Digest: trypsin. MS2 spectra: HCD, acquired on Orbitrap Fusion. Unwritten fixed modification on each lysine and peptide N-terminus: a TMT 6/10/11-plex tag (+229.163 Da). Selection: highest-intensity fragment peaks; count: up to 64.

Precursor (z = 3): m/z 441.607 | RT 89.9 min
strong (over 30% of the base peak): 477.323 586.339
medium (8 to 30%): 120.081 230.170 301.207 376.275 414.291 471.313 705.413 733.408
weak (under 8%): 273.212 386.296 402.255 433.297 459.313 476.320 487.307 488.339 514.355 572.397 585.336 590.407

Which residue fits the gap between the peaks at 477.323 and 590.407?
Here the gap is 113.084, a match for leucine or isoleucine (L/I) with its residue mass of 113.084.

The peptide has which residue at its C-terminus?
Residue: lysine (K).

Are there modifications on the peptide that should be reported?
Nope.

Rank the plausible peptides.
ALGDFLTK
Match probability: 0.99

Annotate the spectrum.
* 120.081 = Imm-F
* 230.170 = cleaved tag
* 273.212 = a1
* 301.207 = b1
* 376.275 = y1
* 386.296 = a2
* 414.291 = b2
* 459.313 = y2-H2O
* 471.313 = b3
* 477.323 = y2
* 572.397 = y3-H2O
* 586.339 = b4
* 590.407 = y3
* 705.413 = a5
* 733.408 = b5

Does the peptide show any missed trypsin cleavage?
None were missed.

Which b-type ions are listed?
b1, b2, b3, b4 and b5.

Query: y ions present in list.
y1, y2 and y3.

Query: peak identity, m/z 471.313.
What appears at m/z 471.313 is b3, namely the first 3 residues (ALG), charge 1+.